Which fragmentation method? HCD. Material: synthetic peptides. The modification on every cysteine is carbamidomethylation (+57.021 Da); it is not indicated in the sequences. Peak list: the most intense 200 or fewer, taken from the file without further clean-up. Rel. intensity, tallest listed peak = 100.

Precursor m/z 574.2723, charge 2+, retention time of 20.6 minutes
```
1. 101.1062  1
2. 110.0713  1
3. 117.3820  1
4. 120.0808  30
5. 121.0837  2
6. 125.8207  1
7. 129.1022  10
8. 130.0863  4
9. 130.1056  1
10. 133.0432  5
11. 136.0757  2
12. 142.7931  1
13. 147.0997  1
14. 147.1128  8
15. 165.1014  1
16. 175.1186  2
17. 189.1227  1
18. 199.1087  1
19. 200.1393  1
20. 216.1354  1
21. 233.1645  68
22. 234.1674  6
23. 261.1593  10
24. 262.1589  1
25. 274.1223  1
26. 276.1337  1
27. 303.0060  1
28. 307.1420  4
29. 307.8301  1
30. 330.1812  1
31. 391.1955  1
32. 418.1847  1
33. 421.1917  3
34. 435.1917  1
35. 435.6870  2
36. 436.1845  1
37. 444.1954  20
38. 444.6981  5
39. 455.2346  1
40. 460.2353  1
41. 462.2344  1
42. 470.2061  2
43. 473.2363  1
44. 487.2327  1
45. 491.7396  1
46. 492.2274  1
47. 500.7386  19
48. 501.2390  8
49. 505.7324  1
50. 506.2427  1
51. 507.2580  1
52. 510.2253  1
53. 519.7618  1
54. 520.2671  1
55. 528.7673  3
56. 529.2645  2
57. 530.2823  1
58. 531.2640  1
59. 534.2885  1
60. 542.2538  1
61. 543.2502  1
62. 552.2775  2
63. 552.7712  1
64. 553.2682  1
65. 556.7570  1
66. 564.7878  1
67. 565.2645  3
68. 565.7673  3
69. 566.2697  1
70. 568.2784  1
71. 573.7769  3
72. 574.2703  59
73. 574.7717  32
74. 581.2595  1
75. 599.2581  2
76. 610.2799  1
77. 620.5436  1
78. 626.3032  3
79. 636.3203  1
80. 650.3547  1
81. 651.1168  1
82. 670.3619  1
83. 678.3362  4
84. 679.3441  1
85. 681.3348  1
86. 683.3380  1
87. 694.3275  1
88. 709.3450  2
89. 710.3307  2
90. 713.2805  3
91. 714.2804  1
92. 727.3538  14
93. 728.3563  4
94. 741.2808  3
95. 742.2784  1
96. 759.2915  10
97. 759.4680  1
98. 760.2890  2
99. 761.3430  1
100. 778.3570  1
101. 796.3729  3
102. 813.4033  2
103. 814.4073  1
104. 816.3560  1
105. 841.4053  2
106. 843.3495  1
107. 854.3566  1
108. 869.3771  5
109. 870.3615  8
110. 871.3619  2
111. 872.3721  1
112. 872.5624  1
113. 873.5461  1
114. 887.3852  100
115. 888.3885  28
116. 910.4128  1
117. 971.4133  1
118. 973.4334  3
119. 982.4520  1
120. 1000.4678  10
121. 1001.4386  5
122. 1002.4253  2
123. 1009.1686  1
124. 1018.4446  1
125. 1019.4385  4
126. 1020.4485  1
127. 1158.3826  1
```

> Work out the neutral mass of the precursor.
1146.530 Da, which is the difference m/z − 1.00728 multiplied by 2.

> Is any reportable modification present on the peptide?
None.

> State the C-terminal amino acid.
Lysine, K.

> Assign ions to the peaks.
[(101.1062, "immonium K"), (120.0808, "immonium F"), (121.0837, "immonium F isotope"), (129.1022, "y1-H2O"), (130.0863, "y1-NH3"), (130.1056, "y1-H2O isotope"), (133.0432, "immonium C(cam)"), (136.0757, "immonium Y"), (147.1128, "y1"), (233.1645, "a2"), (234.1674, "a2 isotope"), (261.1593, "b2"), (274.1223, "int IC"), (307.1420, "y2"), (418.1847, "int CTR"), (421.1917, "b3"), (435.1917, "y6-H2O²⁺"), (435.6870, "y6-NH3²⁺"), (436.1845, "y6-NH3²⁺ isotope"), (444.1954, "y6²⁺"), (444.6981, "y6²⁺ isotope"), (470.2061, "y3"), (492.2274, "y7-NH3²⁺"), (500.7386, "y7²⁺"), (501.2390, "y7²⁺ isotope"), (565.2645, "precursor-H2O²⁺"), (565.7673, "precursor-H2O²⁺ isotope"), (566.2697, "precursor-H2O²⁺ 2nd isotope"), (574.2703, "precursor²⁺"), (574.7717, "precursor²⁺ isotope"), (626.3032, "y4"), (678.3362, "b5"), (679.3441, "b5 isotope"), (709.3450, "y5-H2O"), (710.3307, "y5-NH3"), (727.3538, "y5"), (728.3563, "y5 isotope"), (813.4033, "a6"), (814.4073, "a6 isotope"), (841.4053, "b6"), (869.3771, "y6-H2O"), (870.3615, "y6-NH3"), (871.3619, "y6-NH3 isotope"), (872.3721, "y6-NH3 2nd isotope"), (887.3852, "y6"), (888.3885, "y6 isotope"), (973.4334, "a7"), (982.4520, "y7-H2O"), (1000.4678, "y7"), (1001.4386, "b7")]

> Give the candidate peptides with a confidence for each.
FICTRYCK 99%

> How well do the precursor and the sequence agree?
A theoretical m/z of 574.2730 puts the error at -1.2 ppm.

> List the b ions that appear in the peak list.
b2, b3, b5, b6 and b7.